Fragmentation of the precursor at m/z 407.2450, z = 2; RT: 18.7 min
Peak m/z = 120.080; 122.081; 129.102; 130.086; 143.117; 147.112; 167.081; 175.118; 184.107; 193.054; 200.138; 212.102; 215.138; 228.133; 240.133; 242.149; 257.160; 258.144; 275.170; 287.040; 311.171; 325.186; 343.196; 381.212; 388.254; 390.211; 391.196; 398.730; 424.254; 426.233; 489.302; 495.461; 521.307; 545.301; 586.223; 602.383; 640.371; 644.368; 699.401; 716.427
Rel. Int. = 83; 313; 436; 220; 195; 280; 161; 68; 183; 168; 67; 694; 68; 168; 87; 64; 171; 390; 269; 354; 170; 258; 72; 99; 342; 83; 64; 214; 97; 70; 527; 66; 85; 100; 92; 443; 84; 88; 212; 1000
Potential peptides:
1. PNLTLQK | almost certain
Formula: C36H64N10O11
Intensity explained: 72%
Bond coverage: 6 of 6
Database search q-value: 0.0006
Protein: Ribosomal protein L19 (SS50377_15561, V6LUS5)
Organism: Spironucleus salmonicida
Measured neutral mass: 812.475 Da
Labelled peaks: y1-H2O at 129.102, y1-NH3 at 130.086, y1 at 147.112, a2 at 184.107, int(NL-CO) at 200.138, b2 at 212.102, int(LT) at 215.138, int(NL) at 228.133, int(LQ) at 242.149, y2-H2O at 257.160, y2-NH3 at 258.144, y2 at 275.170, b3 at 325.186, int(TLQ) at 343.196, y3 at 388.254, precursor-NH3(2+) at 398.730, b4 at 426.233, y4 at 489.302, b5-H2O at 521.307, y5 at 602.383, y6-NH3 at 699.401, y6 at 716.427

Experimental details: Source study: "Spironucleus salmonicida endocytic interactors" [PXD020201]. Sample species: Spironucleus salmonicida. Sample details: extract: native anti-HA co-immunoprecipitation eluate. Digest: trypsin. Instrument used: Orbitrap Fusion Lumos.